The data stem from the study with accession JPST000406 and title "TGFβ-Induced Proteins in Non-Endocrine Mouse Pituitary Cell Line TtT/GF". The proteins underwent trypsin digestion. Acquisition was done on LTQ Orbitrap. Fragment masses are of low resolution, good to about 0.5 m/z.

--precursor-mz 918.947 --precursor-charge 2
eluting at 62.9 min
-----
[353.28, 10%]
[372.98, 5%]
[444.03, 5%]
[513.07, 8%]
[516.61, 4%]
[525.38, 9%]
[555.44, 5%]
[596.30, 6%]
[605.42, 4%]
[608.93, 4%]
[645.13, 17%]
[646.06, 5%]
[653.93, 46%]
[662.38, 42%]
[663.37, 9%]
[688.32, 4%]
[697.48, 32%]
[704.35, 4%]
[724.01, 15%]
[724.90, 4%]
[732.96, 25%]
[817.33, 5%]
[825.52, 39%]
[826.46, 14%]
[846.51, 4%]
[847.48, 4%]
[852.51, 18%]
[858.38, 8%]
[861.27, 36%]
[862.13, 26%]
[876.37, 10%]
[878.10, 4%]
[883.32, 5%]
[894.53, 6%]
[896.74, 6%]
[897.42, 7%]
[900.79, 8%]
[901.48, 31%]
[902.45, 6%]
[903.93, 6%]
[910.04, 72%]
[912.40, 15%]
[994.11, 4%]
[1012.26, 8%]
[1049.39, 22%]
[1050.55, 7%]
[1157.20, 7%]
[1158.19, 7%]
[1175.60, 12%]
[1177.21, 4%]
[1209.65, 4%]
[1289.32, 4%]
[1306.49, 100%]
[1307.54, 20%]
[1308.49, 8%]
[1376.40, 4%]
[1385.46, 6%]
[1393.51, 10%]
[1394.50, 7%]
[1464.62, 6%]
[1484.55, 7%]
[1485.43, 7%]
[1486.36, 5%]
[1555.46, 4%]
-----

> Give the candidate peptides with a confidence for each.
- DAWASPC[Carbamidomethyl]HSYPLVATR[Label:13C(6)] (confident, 99%)

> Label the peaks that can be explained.
y11 1306.49
precursor-H2O++ 910.04
y11++ 653.93
y6 662.38
y7 825.52
y15++ 861.27
y12++ 697.48
y13++ 732.96
y9 1049.39
y11 iso1 1307.54
y15-H2O++ 852.51
y8 912.40
y13-H2O++ 724.01
y7 iso1 826.46
b10 1175.60
y12 1393.51
y3 353.28
y9++ 525.38
y6 iso1 663.37
b5-H2O 513.07
b9 1012.26
b13 1484.55
b13 iso1 1485.43
y9 iso1 1050.55
y12 iso1 1394.50
y8-H2O 894.53
y13 1464.62
b12 1385.46
b3 372.98
b4 444.03
y10 1209.65
y10++ 605.42
b14 1555.46

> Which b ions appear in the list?
b3, b4, b9, b10, b12, b13 and b14.

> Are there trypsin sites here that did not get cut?
No.

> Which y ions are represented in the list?
y3, y6, y7, y8, y9, y10, y11, y12, y13 and y15.

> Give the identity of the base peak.
m/z 1306.49 = y11; the last 11 residues (PCHSYPLVATR), charge 1+.